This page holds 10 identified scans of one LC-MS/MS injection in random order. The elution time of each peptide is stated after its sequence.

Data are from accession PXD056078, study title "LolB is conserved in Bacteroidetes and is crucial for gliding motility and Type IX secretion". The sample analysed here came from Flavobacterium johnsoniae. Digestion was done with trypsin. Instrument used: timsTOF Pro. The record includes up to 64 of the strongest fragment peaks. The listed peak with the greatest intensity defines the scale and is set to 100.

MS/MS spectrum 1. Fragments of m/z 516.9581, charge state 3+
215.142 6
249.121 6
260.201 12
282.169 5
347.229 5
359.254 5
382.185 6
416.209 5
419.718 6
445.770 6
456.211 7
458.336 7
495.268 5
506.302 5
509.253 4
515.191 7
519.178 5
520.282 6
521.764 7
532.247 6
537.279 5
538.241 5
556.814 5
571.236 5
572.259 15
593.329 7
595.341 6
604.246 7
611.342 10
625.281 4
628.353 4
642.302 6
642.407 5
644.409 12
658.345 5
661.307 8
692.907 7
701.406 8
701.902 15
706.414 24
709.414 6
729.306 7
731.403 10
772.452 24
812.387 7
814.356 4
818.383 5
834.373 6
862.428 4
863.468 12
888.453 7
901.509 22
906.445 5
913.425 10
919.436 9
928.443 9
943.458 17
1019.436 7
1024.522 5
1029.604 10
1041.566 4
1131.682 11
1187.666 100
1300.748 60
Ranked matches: {"FTIGTKEENAVVIK": "99%"}
Explained peaks:
215.142: int. TI
249.121: b2
260.201: y2
458.336: y4
506.302: y9-H2O^2
520.282: b5
537.279: b10-H2O^2
556.814: y10-H2O^2
701.406: y13^2
772.452: y7
888.453: b8-H2O
901.509: y8
906.445: b8
1029.604: y9
1187.666: y11
1300.748: y12
Retention time: 30.6 min

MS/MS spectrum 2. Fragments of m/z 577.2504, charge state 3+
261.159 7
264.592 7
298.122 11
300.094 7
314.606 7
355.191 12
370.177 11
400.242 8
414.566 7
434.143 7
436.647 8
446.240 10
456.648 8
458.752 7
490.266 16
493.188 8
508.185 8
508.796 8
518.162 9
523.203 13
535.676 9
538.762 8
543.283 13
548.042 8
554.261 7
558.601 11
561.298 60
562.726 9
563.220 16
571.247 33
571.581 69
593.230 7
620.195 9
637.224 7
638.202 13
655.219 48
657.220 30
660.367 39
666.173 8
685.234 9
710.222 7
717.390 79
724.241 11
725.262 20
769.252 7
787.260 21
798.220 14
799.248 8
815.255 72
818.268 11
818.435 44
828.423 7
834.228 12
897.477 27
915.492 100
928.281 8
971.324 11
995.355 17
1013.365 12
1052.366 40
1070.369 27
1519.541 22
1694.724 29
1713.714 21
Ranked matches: {"C(cam)HNNEC(cam)PTGVATQNK": "99%"}
Explained peaks:
261.159: y2
490.266: y4
518.162: int. NNEC(cam)
543.283: y5-H2O
561.298: y5
571.247: precursor-H2O^3
571.581: precursor-NH3^3
637.224: b5-H2O
638.202: b5-NH3
655.219: b5
660.367: y6
717.390: y7
787.260: a6
798.220: b6-NH3
815.255: b6
818.435: y8
897.477: y9-H2O
915.492: y9
995.355: b8-H2O
1013.365: b8
1052.366: b9-H2O
1070.369: b9
Retention time: 10.6 min

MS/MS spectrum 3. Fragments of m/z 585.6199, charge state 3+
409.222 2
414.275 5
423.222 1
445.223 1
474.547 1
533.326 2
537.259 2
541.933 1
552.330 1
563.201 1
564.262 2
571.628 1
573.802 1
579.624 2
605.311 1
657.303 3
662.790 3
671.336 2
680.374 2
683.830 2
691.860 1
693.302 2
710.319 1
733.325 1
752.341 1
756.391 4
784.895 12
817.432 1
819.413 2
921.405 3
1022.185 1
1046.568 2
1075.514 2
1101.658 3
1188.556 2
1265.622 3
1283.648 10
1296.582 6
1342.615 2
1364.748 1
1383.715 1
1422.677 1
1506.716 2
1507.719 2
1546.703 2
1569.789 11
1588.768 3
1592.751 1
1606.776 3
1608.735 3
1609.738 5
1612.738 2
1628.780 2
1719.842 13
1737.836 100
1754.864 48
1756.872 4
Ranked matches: {"WGEVHTVEHEHPLGK": "90%"}
Explained peaks:
409.222: y7^2
414.275: y4
573.802: y10^2
579.624: precursor-H2O^3
680.374: y6
691.860: y12^2
710.319: b6
756.391: y13^2
784.895: y14^2
817.432: y7
1075.514: b9
1265.622: y11-H2O
1283.648: y11
1608.735: b14
1609.738: b14 M+1
1754.864: precursor
Retention time: 18.7 min

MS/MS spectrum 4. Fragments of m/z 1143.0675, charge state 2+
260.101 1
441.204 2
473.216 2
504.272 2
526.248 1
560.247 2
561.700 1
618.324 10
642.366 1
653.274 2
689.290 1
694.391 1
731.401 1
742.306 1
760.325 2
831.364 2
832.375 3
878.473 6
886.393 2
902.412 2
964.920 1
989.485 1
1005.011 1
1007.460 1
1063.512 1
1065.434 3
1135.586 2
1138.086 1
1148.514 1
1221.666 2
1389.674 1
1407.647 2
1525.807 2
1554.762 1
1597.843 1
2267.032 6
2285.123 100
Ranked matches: {"MQNVSEAAAYTLQFINQTQK": "99%"}
Explained peaks:
473.216: b4
504.272: y4
560.247: b5
618.324: y5
689.290: b6
731.401: y6
742.306: b7-H2O
760.325: b7
831.364: b8
878.473: y7
902.412: b9
1005.011: y18-NH3^2
1148.514: b11-H2O
1407.647: b13
1525.807: y13
2285.123: precursor
Retention time: 50.1 min

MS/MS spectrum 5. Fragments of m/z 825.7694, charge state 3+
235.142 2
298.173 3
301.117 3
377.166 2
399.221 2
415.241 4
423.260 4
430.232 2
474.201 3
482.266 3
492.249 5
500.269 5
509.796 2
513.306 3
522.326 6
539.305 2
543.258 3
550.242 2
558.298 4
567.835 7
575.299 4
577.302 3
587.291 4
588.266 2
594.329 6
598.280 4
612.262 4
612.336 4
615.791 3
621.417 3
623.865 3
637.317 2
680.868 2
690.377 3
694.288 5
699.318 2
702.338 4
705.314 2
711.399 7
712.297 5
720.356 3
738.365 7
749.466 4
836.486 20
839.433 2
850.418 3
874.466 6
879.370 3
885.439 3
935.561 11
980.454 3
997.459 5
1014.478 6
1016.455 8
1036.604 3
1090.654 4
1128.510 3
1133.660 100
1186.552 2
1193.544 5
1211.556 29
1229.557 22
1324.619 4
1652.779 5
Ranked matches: {"LTTTTGYFENTIPTVSGAVVYIK": "99%"}
Explained peaks:
298.173: b3-H2O
399.221: b4-H2O
423.260: y3
500.269: b5-H2O
509.796: y10-H2O^2
522.326: y4
575.299: b6
623.865: y12^2
720.356: b7-H2O
738.365: b7
749.466: y7
836.486: y8
885.439: b8
935.561: y9
1014.478: b9
1036.604: y10
1128.510: b10
1133.660: y11
1211.556: b11-H2O
1229.557: b11
1324.619: b12-H2O
Retention time: 50.3 min

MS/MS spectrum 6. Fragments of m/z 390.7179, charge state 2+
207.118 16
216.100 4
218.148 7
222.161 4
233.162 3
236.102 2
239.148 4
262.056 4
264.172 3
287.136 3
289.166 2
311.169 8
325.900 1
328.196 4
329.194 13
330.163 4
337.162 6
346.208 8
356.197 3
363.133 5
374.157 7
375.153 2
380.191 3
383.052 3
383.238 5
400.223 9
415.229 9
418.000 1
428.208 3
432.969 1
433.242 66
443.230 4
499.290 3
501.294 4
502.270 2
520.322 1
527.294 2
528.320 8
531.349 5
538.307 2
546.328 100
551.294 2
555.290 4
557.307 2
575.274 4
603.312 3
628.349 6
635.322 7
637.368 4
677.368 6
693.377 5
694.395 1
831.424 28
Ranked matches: {"SFLSQAK": "95%"}
Explained peaks:
216.100: int. SQ
218.148: y2
287.136: int. SQA
328.196: y3-H2O
346.208: y3
415.229: y4-H2O
433.242: y4
528.320: y5-H2O
546.328: y5
Retention time: 20.2 min

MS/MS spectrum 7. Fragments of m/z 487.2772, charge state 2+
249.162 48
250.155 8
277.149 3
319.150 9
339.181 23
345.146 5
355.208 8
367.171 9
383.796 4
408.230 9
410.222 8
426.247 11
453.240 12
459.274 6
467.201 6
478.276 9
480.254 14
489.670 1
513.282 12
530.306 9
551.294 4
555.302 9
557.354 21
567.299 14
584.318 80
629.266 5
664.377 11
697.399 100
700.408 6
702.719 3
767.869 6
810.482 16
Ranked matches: {"YLIASAHAK": "99%"}
Explained peaks:
249.162: a2
355.208: y3
367.171: int. ASAH
426.247: y4
478.276: precursor-H2O^2
513.282: y5
530.306: b5-H2O
567.299: y6-NH3
584.318: y6
697.399: y7
810.482: y8
Retention time: 15.8 min

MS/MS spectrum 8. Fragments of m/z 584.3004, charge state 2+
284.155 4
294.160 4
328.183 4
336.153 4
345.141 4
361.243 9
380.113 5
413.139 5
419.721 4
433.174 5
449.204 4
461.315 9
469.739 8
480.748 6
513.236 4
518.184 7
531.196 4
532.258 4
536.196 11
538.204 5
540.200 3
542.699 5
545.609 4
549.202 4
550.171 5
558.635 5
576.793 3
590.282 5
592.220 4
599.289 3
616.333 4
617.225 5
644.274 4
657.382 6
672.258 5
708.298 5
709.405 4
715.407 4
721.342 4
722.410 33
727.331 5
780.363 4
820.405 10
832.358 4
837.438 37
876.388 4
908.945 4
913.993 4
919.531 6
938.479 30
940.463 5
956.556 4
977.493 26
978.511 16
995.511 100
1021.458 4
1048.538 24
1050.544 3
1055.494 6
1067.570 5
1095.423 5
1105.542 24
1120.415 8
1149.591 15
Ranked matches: {"TAGTDFDVLTK": "99%"}
Explained peaks:
345.141: int. AGTD
361.243: y3
469.739: y8^2
722.410: y6
820.405: y7-NH3
837.438: y7
938.479: y8
977.493: y9-H2O
995.511: y9
1048.538: y10-H2O
Retention time: 32.7 min

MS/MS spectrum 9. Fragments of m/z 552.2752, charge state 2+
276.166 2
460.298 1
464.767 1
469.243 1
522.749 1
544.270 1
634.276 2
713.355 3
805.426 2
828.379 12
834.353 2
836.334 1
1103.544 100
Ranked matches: {"LRAEQDDTR": "99%"}
Explained peaks:
276.166: y2
634.276: y5
713.355: b6
828.379: b7
834.353: y7
1103.544: precursor
Retention time: 0.4 min

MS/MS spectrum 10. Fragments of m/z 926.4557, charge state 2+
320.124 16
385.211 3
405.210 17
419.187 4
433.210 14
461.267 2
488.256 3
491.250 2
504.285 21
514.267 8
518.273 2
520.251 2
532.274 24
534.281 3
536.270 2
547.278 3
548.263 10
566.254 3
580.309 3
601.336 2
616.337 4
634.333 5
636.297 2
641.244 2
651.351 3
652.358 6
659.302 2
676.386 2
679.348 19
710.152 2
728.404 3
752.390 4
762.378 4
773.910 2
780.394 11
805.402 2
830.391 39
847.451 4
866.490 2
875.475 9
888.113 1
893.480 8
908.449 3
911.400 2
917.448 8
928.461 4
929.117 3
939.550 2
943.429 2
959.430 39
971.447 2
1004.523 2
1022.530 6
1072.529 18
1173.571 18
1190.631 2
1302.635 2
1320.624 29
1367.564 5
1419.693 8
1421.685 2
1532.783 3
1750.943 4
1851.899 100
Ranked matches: {"FGDIVFTIEPADEVDGK": "99%"}
Explained peaks:
320.124: b3
385.211: int. GDIV
433.210: b4
491.250: int. FTIE
504.285: a5
514.267: b5-H2O
532.274: b5
547.278: y5
651.351: a6
679.348: b6
762.378: b7-H2O
780.394: b7
830.391: y8
875.475: b8-H2O
893.480: b8
917.448: precursor-H2O^2
959.430: y9
1004.523: b9-H2O
1022.530: b9
1072.529: y10
1173.571: y11
1190.631: b11
1302.635: y12-H2O
1320.624: y12
1419.693: y13
1532.783: y14
1851.899: precursor
Retention time: 48.3 min